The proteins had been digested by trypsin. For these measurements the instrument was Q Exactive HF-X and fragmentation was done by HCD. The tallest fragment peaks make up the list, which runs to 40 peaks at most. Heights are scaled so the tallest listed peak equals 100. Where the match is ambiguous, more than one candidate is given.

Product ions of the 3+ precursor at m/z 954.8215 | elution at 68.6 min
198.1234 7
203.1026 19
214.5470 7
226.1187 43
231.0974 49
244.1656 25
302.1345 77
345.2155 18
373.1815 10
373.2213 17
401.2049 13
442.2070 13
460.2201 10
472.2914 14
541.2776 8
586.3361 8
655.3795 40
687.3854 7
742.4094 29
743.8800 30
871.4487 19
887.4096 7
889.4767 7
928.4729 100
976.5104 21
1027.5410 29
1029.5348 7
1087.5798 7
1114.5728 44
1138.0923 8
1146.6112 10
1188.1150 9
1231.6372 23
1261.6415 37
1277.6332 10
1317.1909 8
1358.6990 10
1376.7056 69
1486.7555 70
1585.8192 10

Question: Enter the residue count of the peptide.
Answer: Length: 28 residues.

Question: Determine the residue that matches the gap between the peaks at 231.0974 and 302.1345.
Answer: Delta = 71.0371; match: alanine (A) (residue mass 71.0371).

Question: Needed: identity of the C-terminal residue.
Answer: The residue is lysine (K).

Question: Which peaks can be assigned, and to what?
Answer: y2 +PK at 244.1656 | y3 +T at 345.2155 | y7 at 655.3795 | y8 +S at 742.4094 | y9 +E at 871.4487 | y10 +G at 928.4729 | y11 +V at 1027.5410 | y12 +S at 1114.5728 | y13 +F at 1261.6415 | y15 +PQ at 1486.7555 | y15²⁺ at 743.8800 | y16 +V at 1585.8192 | y23²⁺ at 1188.1150 | y24²⁺ +S at 1231.6372 | b2 +TE at 231.0974 | b3 +A at 302.1345 | b4 +V at 401.2049 | b12 at 1277.6332 | b13 +V at 1376.7056 | b9-H2O at 887.4096 | a2 at 203.1026 | internal PQ-CO at 198.1234 | internal PQ at 226.1187 | internal PFK at 373.2213 | internal TNPF at 460.2201 | internal PFKV at 472.2914

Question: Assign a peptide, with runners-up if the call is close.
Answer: TEAVSTTTNPFKVPQFSVGESPGGVTPK (99%)

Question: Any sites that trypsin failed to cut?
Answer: Uncut after K12; total 1.

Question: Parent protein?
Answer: G2 and S phase-expressed protein 1 (Gtse1, Q8R080), residues 440 to 467.

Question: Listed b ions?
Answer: b2, b3, b4, b12 and b13.